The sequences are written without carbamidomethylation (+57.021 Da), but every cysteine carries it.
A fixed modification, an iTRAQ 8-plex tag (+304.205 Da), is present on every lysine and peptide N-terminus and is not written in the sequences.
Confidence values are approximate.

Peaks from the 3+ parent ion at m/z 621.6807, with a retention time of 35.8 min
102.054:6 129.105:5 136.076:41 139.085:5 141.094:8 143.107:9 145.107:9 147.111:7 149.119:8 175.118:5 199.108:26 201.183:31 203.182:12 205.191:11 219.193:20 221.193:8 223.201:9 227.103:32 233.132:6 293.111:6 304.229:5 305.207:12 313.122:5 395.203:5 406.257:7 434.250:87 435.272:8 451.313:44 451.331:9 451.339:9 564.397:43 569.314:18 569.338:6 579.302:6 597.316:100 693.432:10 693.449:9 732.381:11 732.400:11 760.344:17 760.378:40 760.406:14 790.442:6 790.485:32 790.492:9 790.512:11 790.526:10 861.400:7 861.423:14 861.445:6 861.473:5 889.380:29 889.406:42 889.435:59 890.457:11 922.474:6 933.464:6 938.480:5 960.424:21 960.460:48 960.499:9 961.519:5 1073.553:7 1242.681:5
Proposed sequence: EYYEALPELK - 99%
PTMs: only the fixed ones
Monoisotopic mass: 1862.0287 Da
Error: -4.5 ppm
Matched intensity: 56%
Organism: Felis catus
Peak annotations: 102.054 imm E, 136.076 imm Y, 199.108 PE-CO internal, 227.103 PE internal, 293.111 YE internal, 406.257 a1, 434.250 b1, 451.313 y1, 564.397 y2, 569.314 a2, 579.302 b2-H2O, 597.316 b2, 693.449 y3, 732.381 a3, 760.378 b3, 790.492 y4, 861.423 a4, 889.435 b4, 960.460 b5, 1073.553 b6

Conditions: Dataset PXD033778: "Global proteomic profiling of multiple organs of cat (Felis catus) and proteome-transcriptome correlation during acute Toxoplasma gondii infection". Organism(s): Felis catus. Conditions of this sample: time: 7 days post-infection. Protein cleavage by trypsin. MS/MS acquired on TripleTOF 5600.